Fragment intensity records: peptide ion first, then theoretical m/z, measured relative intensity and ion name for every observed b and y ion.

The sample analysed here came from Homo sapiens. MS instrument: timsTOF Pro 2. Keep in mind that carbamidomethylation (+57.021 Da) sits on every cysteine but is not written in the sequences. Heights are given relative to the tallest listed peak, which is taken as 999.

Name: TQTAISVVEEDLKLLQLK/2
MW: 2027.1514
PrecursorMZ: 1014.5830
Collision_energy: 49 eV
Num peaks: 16
230.114 463 b2
260.197 420 y2
331.161 304 b3
402.198 999 b4
501.340 348 y4
602.314 594 b6
614.424 695 y5
742.519 507 y6
1058.536 159 b10
1099.672 319 y9
1228.715 145 y10
1286.647 753 b12
1327.783 145 y11
1426.852 290 y12
1513.884 680 y13
1527.826 348 b14

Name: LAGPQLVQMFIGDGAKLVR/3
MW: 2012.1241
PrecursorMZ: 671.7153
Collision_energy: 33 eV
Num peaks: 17
408.240 999 y8 2+
464.782 780 y9 2+
515.366 453 y4
538.317 359 y10 2+
580.345 484 b6
643.425 328 y6
667.866 156 y12 2+
679.414 812 b7
717.400 453 y13 2+
758.452 328 y7
773.942 375 y14 2+
807.472 156 b8
815.473 500 y8
915.009 359 y17 2+
928.557 328 y9
1075.626 718 y10
1334.725 187 y12

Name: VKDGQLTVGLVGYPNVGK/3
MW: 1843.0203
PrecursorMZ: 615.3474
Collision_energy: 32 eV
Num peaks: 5
514.298 500 y5
677.362 962 y6
734.383 444 y7
898.499 222 b9
1011.583 999 b10

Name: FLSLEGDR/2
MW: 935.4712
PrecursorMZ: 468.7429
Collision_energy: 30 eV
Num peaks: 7
261.160 209 b2
347.167 146 y3
348.192 120 b3
476.210 52 y4
589.294 246 y5
676.326 999 y6
789.410 261 y7

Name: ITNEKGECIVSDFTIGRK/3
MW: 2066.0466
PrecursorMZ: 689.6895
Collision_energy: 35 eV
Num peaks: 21
361.221 500 y6 2+
458.225 773 b4
462.251 452 y8 2+
466.711 999 b8 2+
473.319 701 y4
511.785 119 y9 2+
568.327 131 y10 2+
572.787 500 b10 2+
574.367 678 y5
616.303 725 b11 2+
721.436 309 y6
772.384 155 b7
805.422 262 y14 2+
836.462 143 y7
923.495 535 y8
926.965 285 y16 2+
932.414 250 b8
977.489 285 y17 2+
1022.563 476 y9
1045.498 452 b9
1144.567 119 b10

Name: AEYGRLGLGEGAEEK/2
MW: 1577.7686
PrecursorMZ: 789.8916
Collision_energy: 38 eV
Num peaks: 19
276.155 105 y2
405.198 219 y3
421.172 333 b4
476.235 818 y4
533.257 999 y5
577.273 619 b5
662.299 200 y6
690.357 495 b6
719.321 400 y7
832.405 514 y8
860.462 685 b8
889.426 266 y9
1002.510 380 y10
1046.526 447 b10
1103.548 438 b11
1174.585 228 b12
1303.628 400 b13
1378.696 514 y13
1432.670 228 b14

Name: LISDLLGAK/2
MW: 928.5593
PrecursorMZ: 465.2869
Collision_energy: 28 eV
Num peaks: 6
429.234 147 b4
501.340 999 y5
542.318 353 b5
703.398 558 y7
712.424 970 b7
816.483 661 y8

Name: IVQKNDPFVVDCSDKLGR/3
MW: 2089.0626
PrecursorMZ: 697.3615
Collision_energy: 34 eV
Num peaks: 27
345.224 462 y3
398.222 118 b7 2+
418.208 677 y7 2+
471.756 236 b8 2+
473.319 376 y4
475.722 999 y8 2+
525.256 236 y9 2+
583.356 107 b5
588.346 226 y5
648.324 483 y11 2+
675.378 129 y6
696.851 107 y12 2+
698.383 301 b6
754.364 483 y13 2+
795.436 365 b7
811.386 236 y14 2+
835.409 644 y7
875.433 473 y15 2+
939.462 269 y16 2+
942.504 354 b8
950.436 505 y8
988.997 698 y17 2+
1041.573 215 b9
1049.504 258 y9
1140.641 516 b10
1148.573 559 y10
1392.694 269 y12

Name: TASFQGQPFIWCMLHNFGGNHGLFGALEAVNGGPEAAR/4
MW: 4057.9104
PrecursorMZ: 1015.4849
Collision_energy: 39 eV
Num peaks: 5
657.331 184 y7
771.374 999 y8
870.443 738 y9
941.480 569 y10
1253.123 154 y25 2+

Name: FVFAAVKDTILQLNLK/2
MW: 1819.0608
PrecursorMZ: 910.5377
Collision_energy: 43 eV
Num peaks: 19
247.144 414 b2
374.240 99 y3
394.213 450 b3
465.250 621 b4
487.324 315 y4
536.287 999 b5
615.382 234 y5
635.355 297 b6
728.466 414 y6
841.551 99 y7
942.598 99 y8
979.525 351 b9
1057.625 414 y9
1185.720 630 y10
1205.693 360 b11
1284.789 243 y11
1355.826 495 y12
1446.836 90 b13
1573.931 180 y14

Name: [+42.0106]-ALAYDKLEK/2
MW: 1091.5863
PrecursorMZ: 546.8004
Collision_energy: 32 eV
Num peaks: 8
227.139 999 b2
276.155 902 y2
389.239 902 y3
704.361 361 b6
817.445 375 b7
866.462 791 y7
946.488 597 b8
979.546 347 y8